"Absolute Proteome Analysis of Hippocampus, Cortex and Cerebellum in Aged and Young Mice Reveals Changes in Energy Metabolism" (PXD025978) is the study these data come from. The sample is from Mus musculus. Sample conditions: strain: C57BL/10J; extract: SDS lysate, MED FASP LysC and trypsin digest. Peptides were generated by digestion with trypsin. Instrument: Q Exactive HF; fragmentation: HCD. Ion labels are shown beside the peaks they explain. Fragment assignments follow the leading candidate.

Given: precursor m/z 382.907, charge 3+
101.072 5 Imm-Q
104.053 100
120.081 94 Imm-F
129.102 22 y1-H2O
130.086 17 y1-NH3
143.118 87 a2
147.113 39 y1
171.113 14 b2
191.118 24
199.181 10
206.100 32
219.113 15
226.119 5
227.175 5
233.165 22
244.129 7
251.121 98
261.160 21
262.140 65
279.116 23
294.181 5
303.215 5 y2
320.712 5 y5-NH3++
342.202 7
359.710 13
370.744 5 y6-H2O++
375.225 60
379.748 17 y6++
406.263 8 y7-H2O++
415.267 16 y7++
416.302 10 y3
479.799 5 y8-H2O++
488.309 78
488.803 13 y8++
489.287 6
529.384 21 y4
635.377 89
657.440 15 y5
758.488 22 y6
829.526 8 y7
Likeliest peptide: GLFATQLIRK
ID confidence: near certain, 99%
Formula: C53H91N15O13
Calculated mass: 1145.6921 Da
Intensity explained: 38%
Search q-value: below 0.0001
Source protein: Protein-lysine N-trimethyltransferase SMYD5 (Smyd5, Q3TYX3)
Observed mass: 1145.699 Da